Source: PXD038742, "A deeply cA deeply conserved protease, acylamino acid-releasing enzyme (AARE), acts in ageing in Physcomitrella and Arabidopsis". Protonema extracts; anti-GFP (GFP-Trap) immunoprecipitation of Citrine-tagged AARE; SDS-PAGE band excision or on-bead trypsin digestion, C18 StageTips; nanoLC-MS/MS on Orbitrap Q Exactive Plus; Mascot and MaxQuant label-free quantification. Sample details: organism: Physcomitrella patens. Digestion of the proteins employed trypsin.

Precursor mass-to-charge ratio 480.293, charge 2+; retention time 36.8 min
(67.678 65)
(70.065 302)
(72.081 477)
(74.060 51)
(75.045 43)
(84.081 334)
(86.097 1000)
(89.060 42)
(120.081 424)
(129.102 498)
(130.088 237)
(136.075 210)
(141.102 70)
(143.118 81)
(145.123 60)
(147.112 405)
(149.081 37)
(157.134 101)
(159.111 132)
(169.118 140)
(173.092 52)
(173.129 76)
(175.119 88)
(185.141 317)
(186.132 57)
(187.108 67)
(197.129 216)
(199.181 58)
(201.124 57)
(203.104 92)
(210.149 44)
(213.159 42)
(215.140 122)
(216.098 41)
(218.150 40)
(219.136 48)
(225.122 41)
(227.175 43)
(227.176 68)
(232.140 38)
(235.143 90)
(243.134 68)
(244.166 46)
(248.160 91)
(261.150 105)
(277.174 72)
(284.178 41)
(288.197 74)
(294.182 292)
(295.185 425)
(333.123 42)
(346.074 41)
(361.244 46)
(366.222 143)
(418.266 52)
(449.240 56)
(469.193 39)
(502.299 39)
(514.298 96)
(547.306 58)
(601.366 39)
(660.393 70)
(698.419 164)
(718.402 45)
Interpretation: VSILETVAK
How sure: 0.99
Not ruled out: none
Mods: none
Molecular formula: C43H78N10O14
Monoisotopic mass: 958.5699 Da
Peaks accounted for: immonium V 72.081 | immonium T 74.060 | immonium K-NH3 84.081 | immonium L/I 86.097 | y1-H2O 129.102 | y1-NH3 130.088 | y1 147.112 | a2 159.111 | b2 187.108 | y2-NH3 201.124 | y2 218.150 | y4 418.266 | y5 547.306 | y6 660.393